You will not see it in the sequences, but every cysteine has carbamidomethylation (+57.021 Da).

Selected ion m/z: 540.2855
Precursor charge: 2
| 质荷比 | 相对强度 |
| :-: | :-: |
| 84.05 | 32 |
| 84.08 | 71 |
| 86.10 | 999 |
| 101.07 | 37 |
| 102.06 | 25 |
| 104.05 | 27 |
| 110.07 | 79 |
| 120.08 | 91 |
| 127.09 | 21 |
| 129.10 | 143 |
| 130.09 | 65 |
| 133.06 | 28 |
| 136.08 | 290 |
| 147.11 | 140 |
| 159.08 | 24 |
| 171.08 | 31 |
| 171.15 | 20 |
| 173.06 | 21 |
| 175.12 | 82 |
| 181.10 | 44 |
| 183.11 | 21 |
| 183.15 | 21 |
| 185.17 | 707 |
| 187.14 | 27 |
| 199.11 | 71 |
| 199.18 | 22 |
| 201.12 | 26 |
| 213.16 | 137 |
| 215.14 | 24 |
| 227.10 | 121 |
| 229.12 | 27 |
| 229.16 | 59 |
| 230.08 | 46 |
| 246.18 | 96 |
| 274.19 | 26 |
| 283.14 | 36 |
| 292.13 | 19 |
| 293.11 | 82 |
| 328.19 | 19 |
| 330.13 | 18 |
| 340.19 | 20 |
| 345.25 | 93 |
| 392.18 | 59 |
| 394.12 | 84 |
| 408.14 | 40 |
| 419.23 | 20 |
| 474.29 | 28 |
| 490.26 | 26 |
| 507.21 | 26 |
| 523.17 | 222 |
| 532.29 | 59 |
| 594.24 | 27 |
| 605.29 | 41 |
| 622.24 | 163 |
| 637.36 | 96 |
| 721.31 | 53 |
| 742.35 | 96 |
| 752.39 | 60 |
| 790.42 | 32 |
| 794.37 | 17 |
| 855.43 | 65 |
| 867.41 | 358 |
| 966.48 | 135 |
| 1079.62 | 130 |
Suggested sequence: IVDDYEVVK
Probability: 0.99
Molecular formula: C49H78N10O17
Calculated monoisotopic mass: 1078.5546 Da
Mass error: +1.7 ppm
Share of listed intensity explained: 71%
Cleavages seen: 8 of 8
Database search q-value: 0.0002
Protein's organism: Sordaria macrospora
Observed mass: 1078.556 Da
Order not shown by the fragments: none
Fragment matches:
  86.10 immonium L/I
  185.17 a2
  867.41 y7
  136.08 immonium Y
  523.17 DDYE internal
  129.10 y1-H2O
  147.11 y1
  213.16 b2
  966.48 y8
  637.36 y5
  246.18 y2
  345.25 y3
  394.12 DDY internal
  293.11 YE internal
  84.08 immonium K-NH3
  130.09 y1-NH3
  752.39 y6
  392.18 YEV internal
  229.16 y2-NH3
  408.14 DYE internal
  84.05 immonium E-H2O
  474.29 y4
  229.12 EV internal
  201.12 EV-CO internal
  507.21 DYEV internal
  102.06 immonium E
  328.19 b3
  330.13 VDD internal

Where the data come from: Organism: Sordaria macrospora. Sample details: material: mycelium; medium: Sordaria Westergaard's medium with 50 nM biotin and 40 mg/L arginine; time: 4 days growth; treatment: biotin boost 10 µM, 30 min; extract: biotin affinity purification (Strep-Tactin). Protein digestion was performed with trypsin. Instrument for these spectra: Q Exactive HF. Charge deconvolution was applied to those fragments whose charge was readable.